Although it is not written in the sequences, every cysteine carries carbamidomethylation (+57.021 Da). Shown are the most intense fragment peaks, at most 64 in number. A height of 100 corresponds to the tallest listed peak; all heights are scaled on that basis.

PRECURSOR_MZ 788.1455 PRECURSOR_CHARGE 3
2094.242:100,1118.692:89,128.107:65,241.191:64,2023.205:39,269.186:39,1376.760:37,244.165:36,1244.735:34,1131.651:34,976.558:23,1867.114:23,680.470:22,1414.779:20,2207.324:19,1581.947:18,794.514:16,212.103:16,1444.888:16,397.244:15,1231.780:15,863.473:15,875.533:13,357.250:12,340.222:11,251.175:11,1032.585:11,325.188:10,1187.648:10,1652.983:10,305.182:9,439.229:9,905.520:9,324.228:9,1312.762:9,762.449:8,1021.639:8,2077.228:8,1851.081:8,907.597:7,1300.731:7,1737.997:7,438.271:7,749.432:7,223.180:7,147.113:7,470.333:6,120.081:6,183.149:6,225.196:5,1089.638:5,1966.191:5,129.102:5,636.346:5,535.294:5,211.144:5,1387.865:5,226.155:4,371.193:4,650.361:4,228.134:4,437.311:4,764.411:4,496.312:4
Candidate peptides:
  [+42.0106]-LLAGVTIAHGGVLPNINPILLPK (80%)
Neutral mass: 2361.415 Da
Assigned peaks: y1 147.11; y2 244.17; y3 357.25; y4 470.33; y6 680.47; y7 794.51; y8 907.60; y9 1021.64; y10 1118.69; y11 1231.78; y13 1387.87; y14 1444.89; y15 1581.95; y16 1652.98; y18 1867.11; y19 1966.19; y20 2023.21; y21 2094.24; y22 2207.32; b2 269.19; b3 340.22; b4 397.24; b5 496.31; b11 1032.59; b12 1131.65; b13 1244.74; y1-H2O 129.10; y2-H2O 226.16; y21-NH3 2077.23; b2-H2O 251.18; a1 128.11; a2 241.19; int LP-CO 183.15; int LP 211.14; int PN 212.10; int NI 228.13; int PIL 324.23; int LPN 325.19; int PILL 437.31; int LPNI 438.27; int PNIN 439.23

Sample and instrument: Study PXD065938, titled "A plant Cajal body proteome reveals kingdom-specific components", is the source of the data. Source species: Nicotiana benthamiana. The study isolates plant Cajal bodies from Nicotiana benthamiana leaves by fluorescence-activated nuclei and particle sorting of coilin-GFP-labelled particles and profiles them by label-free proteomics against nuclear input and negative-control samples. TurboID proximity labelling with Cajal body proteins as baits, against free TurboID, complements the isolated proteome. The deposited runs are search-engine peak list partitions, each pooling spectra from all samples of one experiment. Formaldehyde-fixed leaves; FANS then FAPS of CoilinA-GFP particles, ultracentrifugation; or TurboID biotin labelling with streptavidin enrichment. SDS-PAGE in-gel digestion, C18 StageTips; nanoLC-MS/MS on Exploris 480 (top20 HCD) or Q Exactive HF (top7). Sample details: material: leaf nuclear fractions and isolated Cajal bodies; extract: fluorescence-activated sorted nuclei and particles, crosslink reversed; method: label-free, Orbitrap Exploris 480, top20 HCD; pooled peak list. The digesting enzyme was trypsin. The peak lists were processed by MaxQuant, which moves fragments of known charge to their 1+ m/z.